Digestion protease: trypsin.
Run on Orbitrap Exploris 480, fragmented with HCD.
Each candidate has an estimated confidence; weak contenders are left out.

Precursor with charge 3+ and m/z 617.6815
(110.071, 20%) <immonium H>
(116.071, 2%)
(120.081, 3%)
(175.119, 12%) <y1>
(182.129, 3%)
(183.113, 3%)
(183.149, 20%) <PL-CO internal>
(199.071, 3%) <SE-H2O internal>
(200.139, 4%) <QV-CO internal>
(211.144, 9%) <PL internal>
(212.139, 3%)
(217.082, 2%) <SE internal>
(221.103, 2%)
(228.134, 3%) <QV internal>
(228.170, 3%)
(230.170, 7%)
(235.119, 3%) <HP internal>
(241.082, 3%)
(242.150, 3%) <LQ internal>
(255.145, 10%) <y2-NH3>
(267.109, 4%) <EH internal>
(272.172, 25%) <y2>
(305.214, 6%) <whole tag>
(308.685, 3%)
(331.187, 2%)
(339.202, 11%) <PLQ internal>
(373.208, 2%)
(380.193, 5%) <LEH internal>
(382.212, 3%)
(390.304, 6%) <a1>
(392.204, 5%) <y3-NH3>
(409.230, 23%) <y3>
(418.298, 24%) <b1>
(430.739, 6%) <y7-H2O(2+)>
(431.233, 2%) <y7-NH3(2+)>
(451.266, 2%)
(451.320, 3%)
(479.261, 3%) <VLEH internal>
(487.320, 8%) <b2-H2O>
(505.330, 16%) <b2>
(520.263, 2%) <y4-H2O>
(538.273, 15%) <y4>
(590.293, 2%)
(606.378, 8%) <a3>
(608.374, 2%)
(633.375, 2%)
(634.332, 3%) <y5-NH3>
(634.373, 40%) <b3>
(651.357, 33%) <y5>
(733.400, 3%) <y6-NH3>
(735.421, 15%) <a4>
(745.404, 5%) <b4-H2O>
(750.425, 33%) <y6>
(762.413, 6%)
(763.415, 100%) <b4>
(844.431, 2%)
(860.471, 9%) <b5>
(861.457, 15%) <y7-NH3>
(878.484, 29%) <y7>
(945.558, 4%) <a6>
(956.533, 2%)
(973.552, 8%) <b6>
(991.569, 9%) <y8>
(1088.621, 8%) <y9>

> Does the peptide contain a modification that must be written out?
Yes. To be listed: a TMTpro tag on the N-terminus.

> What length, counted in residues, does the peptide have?
A total of 13 residues.

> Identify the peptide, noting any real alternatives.
[TMTpro]-LSEEPLQVLEHPR
Match confidence: firm, 99%

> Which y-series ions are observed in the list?
y1, y2, y3, y4, y5, y6, y7, y8 and y9.